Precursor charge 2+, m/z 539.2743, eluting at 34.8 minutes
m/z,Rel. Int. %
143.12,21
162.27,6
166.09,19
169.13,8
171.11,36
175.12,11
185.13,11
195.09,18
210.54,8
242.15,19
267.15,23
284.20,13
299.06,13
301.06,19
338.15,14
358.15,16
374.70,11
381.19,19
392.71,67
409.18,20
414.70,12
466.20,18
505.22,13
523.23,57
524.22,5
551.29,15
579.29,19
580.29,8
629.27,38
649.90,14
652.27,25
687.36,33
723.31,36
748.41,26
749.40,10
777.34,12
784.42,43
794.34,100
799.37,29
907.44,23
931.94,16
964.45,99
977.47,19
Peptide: IGIAAEHGYF
Certainty: 0.35
Could also be: LGIAAEHGYF (prob. 0.30); LGLAAEHGYF (prob. 0.30)
Mass alone cannot separate the I and L versions.
Ions assigned for the first candidate:
166.09  y1
523.23  y4
652.27  y5
723.31  y6
794.34  y7
907.44  y8
964.45  y9
171.11  b2
284.20  b3
749.40  b8
505.22  y4-H2O
143.12  a2
185.13  internal IA
195.09  internal HG
242.15  internal GIA
338.15  internal AEH
358.15  internal HGY
409.18  internal AAEH

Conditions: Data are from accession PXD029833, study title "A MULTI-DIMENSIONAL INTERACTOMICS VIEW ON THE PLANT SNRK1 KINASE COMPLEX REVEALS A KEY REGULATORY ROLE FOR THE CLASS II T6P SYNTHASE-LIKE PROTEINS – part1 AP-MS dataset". This sample is of Arabidopsis thaliana origin. Digestion was done with trypsin.